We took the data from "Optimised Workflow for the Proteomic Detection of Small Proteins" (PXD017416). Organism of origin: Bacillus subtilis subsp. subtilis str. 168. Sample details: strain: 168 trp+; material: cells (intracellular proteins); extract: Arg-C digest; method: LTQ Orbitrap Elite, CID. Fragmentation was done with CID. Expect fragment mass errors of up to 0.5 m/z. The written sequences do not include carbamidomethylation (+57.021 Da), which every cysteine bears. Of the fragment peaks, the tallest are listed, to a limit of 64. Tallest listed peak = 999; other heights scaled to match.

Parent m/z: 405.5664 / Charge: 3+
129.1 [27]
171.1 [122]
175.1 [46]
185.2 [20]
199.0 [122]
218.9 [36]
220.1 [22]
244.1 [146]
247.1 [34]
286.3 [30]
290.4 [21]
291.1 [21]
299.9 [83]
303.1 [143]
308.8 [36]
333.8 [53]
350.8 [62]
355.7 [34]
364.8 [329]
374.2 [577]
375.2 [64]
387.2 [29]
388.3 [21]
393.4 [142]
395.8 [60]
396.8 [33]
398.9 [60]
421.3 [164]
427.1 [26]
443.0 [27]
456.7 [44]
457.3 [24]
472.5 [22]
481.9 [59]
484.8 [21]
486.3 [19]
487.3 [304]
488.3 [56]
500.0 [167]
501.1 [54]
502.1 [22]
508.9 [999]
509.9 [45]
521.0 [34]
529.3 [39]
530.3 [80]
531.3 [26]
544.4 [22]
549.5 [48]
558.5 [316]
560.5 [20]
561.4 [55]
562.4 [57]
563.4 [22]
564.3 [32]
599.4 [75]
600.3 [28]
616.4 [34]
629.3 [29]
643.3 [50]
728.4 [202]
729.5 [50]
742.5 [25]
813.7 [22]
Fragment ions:
a2 171.1
y1 175.1
b2 199.0
y4^2 244.1
b7^2 or y5-H2O^2 299.9
y2 303.1
b8^2 364.8
y3 374.2
y3 M+1 375.2
b9^2 421.3
b10^2 456.7
y4 487.3
y4 M+1 488.3
y10-H2O^2 500.0
y10^2 508.9
y11^2 558.5
b7 599.4
b7 M+1 600.3
y5 616.4
b8 728.4
b8 M+1 729.5
Assignment: VVKSGGAELAQR - almost certain
Modified residues: none
Molecular formula: C51H91N17O17
Explained intensity: 72%
Bond coverage: 7 of 11
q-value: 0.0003
Measured neutral mass: 1213.677 Da
Residues the ladder does not order: K3-A7